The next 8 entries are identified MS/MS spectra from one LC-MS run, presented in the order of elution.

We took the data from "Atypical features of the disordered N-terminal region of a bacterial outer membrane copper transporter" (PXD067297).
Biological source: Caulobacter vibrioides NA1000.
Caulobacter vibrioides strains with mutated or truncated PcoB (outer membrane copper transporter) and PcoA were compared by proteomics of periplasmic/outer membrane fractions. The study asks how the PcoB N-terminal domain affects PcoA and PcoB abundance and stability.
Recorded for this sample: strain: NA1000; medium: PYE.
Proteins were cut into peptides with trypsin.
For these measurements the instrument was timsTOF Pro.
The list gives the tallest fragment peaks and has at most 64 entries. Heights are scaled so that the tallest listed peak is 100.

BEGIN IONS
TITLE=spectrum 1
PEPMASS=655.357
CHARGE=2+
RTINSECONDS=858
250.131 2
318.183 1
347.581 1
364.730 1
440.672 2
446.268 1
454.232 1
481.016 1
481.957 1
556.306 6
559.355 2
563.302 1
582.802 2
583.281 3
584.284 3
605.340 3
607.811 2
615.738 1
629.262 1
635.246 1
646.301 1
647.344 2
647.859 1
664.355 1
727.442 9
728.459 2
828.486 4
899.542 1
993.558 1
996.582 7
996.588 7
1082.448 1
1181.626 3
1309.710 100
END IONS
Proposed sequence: TPDPATPALKGNK (99%)
Fragment ions:
  318.183 y3
  446.268 y4
  556.306 y11++
  559.355 y5
  583.281 b6
  727.442 y7
  828.486 y8
  899.542 y9
  996.582 y10
  1309.710 precursor

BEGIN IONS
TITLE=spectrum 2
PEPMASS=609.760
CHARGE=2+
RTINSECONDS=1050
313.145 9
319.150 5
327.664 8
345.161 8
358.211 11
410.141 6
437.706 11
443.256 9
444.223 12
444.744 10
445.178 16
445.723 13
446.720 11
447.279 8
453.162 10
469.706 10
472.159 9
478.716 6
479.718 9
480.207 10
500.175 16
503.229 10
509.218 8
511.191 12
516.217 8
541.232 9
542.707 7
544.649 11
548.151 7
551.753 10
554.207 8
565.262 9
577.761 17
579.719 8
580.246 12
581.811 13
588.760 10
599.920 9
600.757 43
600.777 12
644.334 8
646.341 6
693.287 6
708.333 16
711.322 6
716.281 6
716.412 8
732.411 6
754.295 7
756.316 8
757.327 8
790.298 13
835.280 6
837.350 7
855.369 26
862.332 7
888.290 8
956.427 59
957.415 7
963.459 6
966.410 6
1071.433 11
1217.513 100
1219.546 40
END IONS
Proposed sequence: FDTM[Oxidation]VTM[Oxidation]ADR (90%)
Fragment ions:
  444.223 y4-CH4SO
  469.706 y8-H2O++
  478.716 y8++
  511.191 b4
  577.761 precursor-CH4SO++
  600.757 precursor-H2O++
  644.334 y6-CH4SO
  693.287 b6-H2O
  708.333 y6
  837.350 y7-H2O
  855.369 y7
  956.427 y8
  1071.433 y9

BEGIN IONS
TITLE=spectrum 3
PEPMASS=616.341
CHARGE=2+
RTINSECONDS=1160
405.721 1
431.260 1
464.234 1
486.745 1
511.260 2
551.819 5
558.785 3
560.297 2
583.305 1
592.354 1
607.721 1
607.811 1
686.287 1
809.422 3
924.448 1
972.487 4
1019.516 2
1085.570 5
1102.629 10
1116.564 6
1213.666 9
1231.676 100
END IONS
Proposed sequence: EVRPGVNGYLK (90%)
Fragment ions:
  486.745 b9++
  551.819 y10++
  809.422 b8
  972.487 b9
  1085.570 b10
  1102.629 y10
  1231.676 precursor

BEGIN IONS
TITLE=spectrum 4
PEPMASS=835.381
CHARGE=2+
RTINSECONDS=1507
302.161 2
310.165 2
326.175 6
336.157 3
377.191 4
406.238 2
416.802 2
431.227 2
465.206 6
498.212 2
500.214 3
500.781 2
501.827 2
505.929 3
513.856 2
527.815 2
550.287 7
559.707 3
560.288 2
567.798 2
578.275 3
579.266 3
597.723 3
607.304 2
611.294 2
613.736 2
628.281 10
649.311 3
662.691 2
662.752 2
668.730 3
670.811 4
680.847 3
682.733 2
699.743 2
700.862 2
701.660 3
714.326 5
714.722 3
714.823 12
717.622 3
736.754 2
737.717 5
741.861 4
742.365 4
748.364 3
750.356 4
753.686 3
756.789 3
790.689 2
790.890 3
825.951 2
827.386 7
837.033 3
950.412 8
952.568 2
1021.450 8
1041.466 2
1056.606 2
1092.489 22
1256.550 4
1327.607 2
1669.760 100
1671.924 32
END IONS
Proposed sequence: EITAYAASDHLC[Carbamidomethyl]YR (99%)
Fragment ions:
  326.175 b3-H2O
  336.157 int TAY
  498.212 y3
  550.287 a5
  578.275 b5
  611.294 y4
  628.281 y10++
  649.311 b6
  714.326 y12++
  748.364 y5
  950.412 y7
  1021.450 y8
  1041.466 b10-H2O
  1092.489 y9
  1669.760 precursor

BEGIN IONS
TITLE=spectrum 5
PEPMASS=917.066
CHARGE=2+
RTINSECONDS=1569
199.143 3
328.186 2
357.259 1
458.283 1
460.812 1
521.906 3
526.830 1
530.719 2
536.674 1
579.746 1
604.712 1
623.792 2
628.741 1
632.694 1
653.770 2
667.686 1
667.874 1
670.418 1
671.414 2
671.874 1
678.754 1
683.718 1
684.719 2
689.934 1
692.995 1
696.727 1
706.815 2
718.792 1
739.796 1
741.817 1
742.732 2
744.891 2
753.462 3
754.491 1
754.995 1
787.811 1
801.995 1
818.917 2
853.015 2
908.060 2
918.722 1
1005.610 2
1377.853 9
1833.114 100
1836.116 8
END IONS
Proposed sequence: VVEKPVIIERPVVVEK (90%)
Fragment ions:
  199.143 b2
  328.186 b3
  670.418 y6
  671.414 b12-H2O++
  753.462 y13++
  908.060 precursor-H2O++
  1377.853 y12
  1833.114 precursor

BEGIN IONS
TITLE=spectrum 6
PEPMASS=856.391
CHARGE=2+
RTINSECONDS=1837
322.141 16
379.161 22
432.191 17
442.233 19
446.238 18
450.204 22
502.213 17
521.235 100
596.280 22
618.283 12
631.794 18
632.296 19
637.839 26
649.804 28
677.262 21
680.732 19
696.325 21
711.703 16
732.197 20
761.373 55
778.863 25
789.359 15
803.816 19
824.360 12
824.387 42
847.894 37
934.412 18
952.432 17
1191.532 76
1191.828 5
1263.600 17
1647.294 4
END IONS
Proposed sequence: ASYQAPM[Oxidation]WSGDVEVR (90%)
Fragment ions:
  322.141 b3
  379.161 int SYQ
  432.191 b4-H2O
  450.204 b4
  502.213 int APM[Oxidation]W
  521.235 b5
  596.280 y10++
  618.283 b6
  631.794 y11++
  632.296 y11++ isotope
  761.373 y7
  824.387 precursor-CH4SO++
  847.894 precursor-NH3++
  1191.532 y10

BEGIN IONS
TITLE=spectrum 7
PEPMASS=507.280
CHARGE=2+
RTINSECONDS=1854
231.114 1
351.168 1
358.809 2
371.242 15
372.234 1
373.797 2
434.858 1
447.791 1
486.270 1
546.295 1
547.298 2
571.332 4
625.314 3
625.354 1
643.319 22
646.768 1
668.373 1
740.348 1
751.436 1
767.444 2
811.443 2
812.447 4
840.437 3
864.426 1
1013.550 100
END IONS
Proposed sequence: [Gln->pyro-Glu]-QFLRDPVR (90%)
Fragment ions:
  231.114 a2
  371.242 y3
  486.270 y4
  625.314 b5-H2O
  643.319 b5
  1013.550 precursor

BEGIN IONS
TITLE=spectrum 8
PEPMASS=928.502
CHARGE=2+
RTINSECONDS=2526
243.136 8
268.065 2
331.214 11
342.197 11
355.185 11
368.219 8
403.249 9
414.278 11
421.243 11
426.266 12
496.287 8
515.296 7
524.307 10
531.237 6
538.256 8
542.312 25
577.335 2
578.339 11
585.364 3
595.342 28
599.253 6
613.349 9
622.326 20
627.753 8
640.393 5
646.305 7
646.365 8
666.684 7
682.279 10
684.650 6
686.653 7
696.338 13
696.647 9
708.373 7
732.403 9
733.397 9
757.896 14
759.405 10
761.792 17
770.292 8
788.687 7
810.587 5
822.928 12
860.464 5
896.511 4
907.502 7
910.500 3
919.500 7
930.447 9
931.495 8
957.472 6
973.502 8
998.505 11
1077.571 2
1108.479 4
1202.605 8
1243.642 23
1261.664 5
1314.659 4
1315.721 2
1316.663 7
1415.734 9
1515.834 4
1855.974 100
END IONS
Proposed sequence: ELVVTAPNTAGAMAIEIR (90%)
Fragment ions:
  243.136 b2
  342.197 b3
  524.307 b5-H2O
  542.312 b5
  595.342 b6-H2O
  613.349 b6
  622.326 y12++
  708.373 y14++
  732.403 y6
  757.896 y15++
  860.464 y8
  907.502 b9-H2O
  919.500 precursor-H2O++
  931.495 y9
  1243.642 y12
  1314.659 y13
  1415.734 y14
  1855.974 precursor